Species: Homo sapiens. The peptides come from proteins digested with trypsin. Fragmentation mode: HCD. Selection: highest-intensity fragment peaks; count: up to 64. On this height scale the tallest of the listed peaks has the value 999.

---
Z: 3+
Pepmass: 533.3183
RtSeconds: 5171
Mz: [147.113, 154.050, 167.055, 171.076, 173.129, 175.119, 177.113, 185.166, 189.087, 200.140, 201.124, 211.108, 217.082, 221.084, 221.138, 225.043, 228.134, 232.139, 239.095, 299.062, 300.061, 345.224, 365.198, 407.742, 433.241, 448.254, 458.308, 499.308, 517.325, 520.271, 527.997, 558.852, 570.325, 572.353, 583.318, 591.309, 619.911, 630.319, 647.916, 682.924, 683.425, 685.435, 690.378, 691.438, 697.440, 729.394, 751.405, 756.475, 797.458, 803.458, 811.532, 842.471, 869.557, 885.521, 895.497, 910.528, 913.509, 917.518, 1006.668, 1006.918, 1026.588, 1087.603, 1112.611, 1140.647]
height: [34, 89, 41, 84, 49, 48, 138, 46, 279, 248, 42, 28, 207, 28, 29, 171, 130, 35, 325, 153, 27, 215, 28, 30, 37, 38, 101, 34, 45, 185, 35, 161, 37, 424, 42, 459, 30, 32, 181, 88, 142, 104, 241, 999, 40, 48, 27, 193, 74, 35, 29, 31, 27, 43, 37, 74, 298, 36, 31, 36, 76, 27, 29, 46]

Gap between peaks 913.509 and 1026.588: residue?
Between the peaks lies a gap of 113.079, matching leucine or isoleucine (L/I), for which the residue mass is 113.084.

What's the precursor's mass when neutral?
With 1.00728 as the proton mass, (m/z − 1.00728) × 3 = 1596.933 Da.

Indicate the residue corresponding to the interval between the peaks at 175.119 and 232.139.
The distance between the peaks is 57.020, which fits the residue mass of glycine (G), 57.021.

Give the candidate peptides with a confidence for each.
SESGLRVLAINILGR - 99%

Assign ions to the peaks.
mz,ion
691.438,y13++
572.353,y5
913.509,b9
189.087,a2
200.140,int IN-CO
345.224,y3
217.082,b2
756.475,y7
647.916,y12++
683.425,y13-NH3++ M+1
228.134,int IN
685.435,y6
458.308,y4
682.924,y13-NH3++
1026.588,b10
729.394,b7
175.119,y1
1140.647,b11
448.254,b9-H2O++
895.497,b9-H2O
232.139,y2
630.319,b6
842.471,b8
365.198,b7++
869.557,y8

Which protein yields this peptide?
AP-1 complex subunit gamma-1 (AP1G1, O43747), residues 301 to 315.

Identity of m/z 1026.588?
The signal at m/z 1026.588 corresponds to b10, namely the first 10 residues (SESGLRVLAI), charge 1+.

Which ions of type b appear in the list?
b2, b6, b7, b8, b9, b10 and b11.

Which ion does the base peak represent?
m/z 691.438 = y13++; the last 13 residues (SGLRVLAINILGR), charge 2+.